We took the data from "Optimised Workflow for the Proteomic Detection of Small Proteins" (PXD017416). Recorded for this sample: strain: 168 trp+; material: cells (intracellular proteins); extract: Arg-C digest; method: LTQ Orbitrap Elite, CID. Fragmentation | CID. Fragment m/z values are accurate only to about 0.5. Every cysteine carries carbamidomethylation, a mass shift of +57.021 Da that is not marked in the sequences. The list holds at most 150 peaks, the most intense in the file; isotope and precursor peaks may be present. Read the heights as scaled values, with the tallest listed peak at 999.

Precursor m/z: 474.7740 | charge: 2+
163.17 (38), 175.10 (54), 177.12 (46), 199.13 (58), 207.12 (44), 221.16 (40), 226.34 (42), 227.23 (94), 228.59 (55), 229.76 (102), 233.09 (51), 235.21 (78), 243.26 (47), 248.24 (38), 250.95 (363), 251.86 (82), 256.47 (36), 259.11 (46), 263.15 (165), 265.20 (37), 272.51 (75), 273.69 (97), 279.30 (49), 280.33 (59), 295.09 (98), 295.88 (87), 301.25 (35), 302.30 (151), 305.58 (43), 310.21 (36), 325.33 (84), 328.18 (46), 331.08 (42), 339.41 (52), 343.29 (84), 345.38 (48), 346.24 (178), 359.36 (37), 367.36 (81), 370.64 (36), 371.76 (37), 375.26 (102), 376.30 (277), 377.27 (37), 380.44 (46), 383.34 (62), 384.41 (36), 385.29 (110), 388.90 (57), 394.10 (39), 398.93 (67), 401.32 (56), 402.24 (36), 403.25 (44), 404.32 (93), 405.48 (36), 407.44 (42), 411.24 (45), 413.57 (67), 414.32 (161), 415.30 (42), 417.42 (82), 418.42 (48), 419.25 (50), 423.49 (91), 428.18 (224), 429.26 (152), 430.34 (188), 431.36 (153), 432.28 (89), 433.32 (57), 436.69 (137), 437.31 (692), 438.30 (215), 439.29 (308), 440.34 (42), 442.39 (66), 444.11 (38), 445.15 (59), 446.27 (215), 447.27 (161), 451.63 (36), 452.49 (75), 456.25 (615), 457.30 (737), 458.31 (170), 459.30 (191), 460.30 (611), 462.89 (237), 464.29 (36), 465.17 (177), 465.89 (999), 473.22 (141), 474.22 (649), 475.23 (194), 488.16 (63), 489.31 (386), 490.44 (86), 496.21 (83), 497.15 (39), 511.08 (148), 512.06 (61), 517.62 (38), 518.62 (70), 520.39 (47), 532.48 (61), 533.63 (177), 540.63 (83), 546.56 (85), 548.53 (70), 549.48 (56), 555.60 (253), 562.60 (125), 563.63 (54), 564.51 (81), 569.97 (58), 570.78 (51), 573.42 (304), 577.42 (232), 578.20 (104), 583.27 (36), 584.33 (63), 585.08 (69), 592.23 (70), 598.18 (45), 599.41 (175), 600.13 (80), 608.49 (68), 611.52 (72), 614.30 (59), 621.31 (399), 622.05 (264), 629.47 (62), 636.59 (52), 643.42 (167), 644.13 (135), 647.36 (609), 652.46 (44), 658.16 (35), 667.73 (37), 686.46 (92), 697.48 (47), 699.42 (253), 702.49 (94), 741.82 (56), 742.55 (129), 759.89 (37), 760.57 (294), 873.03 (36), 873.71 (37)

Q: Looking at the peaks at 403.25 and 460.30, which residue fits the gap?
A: The step is 57.05; glycine (G) has residue mass 57.02 and matches it.

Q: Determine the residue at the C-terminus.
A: Glycine (G)

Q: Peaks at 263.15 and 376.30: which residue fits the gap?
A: A residue mass of 113.08, that of leucine or isoleucine (L/I), matches the observed gap of 113.15.

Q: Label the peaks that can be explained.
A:
  302.30 y3+
  403.25 y4+
  460.30 y5+
  573.42 y6+
  686.46 y7+
  263.15 b2+
  376.30 b3+
  489.31 b4+
  647.36 b6+
  385.29 y4-H2O+
  742.55 b7-H2O+
  235.21 a2+
  465.89 p-H2O++
  377.27 b3+ isotope
  490.44 b4+ isotope

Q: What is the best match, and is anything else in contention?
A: DFLIGTLIG
Confidence: confident

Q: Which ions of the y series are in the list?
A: y3, y4, y5, y6 and y7.

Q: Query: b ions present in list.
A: b2, b3, b4 and b6.